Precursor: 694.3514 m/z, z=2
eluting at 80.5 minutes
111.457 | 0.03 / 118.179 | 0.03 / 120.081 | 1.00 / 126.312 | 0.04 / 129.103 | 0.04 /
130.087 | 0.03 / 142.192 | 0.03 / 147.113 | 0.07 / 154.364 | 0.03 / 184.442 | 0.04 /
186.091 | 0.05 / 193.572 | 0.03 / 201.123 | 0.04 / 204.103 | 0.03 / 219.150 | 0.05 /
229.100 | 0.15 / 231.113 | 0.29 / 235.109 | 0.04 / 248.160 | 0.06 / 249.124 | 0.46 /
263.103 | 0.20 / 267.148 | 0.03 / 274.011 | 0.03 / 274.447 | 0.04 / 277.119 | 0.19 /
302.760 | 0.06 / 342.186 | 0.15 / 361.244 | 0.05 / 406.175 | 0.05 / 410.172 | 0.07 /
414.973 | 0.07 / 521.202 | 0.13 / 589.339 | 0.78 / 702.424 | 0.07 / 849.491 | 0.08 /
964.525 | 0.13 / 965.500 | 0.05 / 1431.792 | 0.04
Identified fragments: y_1+ = 147.113, y_2+ = 248.160, y_3+ = 361.244, y_5+ = 589.339, y_6+ = 702.424, y_7+ = 849.491, y_8+ = 964.525, b_2+ = 277.119, y_1-H2O+ = 129.103, y_1-NH3+ = 130.087, b_3-H2O+ = 406.175, b_4-H2O+ = 521.202, a_2+ = 249.124, internal-PM = 229.100, internal-FD-CO = 235.109, internal-FD = 263.103, internal-IPM = 342.186, internal-FFD = 410.172, imm. F = 120.081
Suggested sequence: EFFDFIPMLTK 99%
Mods: none
Molecular formula: C68H98N12O17S
Bond coverage: 8 of 10
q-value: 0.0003
Source protein: Epoxide hydrolase (Jheh3, A0A023SGM0)
Measured neutral mass: 1386.688 Da
Order not shown by the fragments: E1-F2, P7-M8

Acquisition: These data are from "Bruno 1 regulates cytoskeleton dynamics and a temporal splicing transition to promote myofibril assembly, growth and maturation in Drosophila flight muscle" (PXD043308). Source organism: Drosophila melanogaster. Recorded for this sample: material: flight muscle. Digest: trypsin. The spectra come from Q Exactive HF, and fragmentation was by HCD.